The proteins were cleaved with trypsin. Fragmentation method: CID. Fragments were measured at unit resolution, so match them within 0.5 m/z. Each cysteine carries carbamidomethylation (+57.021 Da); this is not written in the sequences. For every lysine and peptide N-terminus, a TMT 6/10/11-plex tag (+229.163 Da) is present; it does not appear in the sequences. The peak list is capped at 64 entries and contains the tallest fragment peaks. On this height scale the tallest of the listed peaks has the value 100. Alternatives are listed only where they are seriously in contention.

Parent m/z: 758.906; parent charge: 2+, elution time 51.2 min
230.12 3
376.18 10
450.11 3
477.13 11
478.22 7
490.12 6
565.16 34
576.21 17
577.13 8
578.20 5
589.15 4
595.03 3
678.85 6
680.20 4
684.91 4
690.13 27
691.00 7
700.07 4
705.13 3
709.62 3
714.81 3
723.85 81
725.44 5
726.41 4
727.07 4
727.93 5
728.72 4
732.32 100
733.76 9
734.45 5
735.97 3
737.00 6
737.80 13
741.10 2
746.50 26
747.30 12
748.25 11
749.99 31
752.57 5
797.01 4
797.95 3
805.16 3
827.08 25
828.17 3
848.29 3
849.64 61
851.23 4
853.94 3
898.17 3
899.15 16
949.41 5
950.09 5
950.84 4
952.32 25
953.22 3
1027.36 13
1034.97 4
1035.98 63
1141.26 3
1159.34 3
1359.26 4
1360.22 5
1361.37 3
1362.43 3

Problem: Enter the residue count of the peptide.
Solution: 9 amino acid residues.

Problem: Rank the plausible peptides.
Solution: GYDFDTVNK
P(correct): 99%
Other contenders: none found

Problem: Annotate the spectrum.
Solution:
ion	m/z
b3	565.16
p-H2O 2+	749.99
y4	690.13
b5	827.08
y6	952.32
b7	1027.36
y6 2+	477.13
y1	376.18
y4 M+1	691.00
y2	490.12
y3	589.15
y5	805.16
y6 M+1	953.22
b2	450.11
b8	1141.26
b5 M+1	828.17